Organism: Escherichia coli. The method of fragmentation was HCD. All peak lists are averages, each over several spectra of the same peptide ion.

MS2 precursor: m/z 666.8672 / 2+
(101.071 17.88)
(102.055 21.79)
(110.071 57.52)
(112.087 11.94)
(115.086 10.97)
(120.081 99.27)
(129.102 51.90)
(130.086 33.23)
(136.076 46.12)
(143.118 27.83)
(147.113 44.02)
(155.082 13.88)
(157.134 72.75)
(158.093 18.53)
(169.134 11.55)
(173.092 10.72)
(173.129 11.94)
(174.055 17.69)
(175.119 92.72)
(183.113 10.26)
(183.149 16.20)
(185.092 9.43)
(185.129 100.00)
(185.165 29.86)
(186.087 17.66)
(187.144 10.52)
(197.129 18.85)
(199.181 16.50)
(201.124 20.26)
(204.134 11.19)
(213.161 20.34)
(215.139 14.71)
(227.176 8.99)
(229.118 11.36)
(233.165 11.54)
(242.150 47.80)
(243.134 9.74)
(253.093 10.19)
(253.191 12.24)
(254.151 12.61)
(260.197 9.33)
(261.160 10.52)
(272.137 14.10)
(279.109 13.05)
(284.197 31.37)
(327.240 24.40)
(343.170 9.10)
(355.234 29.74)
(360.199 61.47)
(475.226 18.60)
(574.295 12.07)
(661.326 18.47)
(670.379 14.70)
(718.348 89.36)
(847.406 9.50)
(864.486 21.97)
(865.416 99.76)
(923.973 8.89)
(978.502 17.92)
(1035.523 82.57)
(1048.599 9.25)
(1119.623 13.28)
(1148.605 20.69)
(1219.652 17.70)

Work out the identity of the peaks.
y1 (175.12), y3 (360.20), y4 (475.23), y5 (574.30), y6 (661.33), y7 (718.35), y8 (865.42), y9 (978.50), y10 (1035.52), y11 (1148.61), y12 (1219.65), b2 (185.13), b4 (355.23), y1-NH3 (158.09), y2-NH3 (272.14), y3-NH3 (343.17), y8-H2O (847.41), a2 (157.13), a4 (327.24), internal AN (186.09), internal LF-CO (233.17), internal ALG (242.15), internal LF (261.16), internal LGL (284.20), immonium R-NH3 (112.09), immonium F (120.08)

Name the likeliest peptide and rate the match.
IALGLFGSVDANR (99%)